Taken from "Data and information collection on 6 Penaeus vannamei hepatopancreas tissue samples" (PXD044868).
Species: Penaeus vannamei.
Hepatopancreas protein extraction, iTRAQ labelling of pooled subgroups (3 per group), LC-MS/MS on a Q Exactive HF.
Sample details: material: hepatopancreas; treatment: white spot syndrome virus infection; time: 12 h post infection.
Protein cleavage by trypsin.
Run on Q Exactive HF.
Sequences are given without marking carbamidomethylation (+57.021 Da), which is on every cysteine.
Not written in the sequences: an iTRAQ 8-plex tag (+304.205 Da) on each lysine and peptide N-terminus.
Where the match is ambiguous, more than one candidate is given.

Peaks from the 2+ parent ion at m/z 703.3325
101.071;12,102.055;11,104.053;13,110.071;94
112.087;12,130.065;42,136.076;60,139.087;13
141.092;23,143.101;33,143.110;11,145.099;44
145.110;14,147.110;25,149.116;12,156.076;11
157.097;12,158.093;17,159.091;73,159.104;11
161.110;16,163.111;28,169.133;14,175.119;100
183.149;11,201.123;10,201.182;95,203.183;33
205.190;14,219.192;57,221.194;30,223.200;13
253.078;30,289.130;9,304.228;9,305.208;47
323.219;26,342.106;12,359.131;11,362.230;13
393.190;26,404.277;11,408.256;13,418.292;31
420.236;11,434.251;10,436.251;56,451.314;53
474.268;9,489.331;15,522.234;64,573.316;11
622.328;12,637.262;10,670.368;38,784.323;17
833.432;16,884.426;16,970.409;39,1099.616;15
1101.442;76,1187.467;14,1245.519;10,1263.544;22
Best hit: MWFDESMR
Match confidence: 99%
Lower-ranked matches: n/a
Mods: only the fixed ones; Molecular formula: C55[13C]7H92N15[15N]O17S2; Error: +2.2 ppm; Intensity explained: 29%; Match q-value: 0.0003; Observed mass: 1404.650 Da; Residues whose order the peaks leave open: S6-M7
Ion assignments:
175.119 → y1
159.091 → imm W
522.234 → y4
436.251 → b1
970.409 → y7
393.190 → y3
158.093 → y1-NH3
784.323 → y6
884.426 → b4
104.053 → imm M
408.256 → a1
112.087 → imm R-NH3
622.328 → b2
102.055 → imm E
637.262 → y5
289.130 → y2-NH3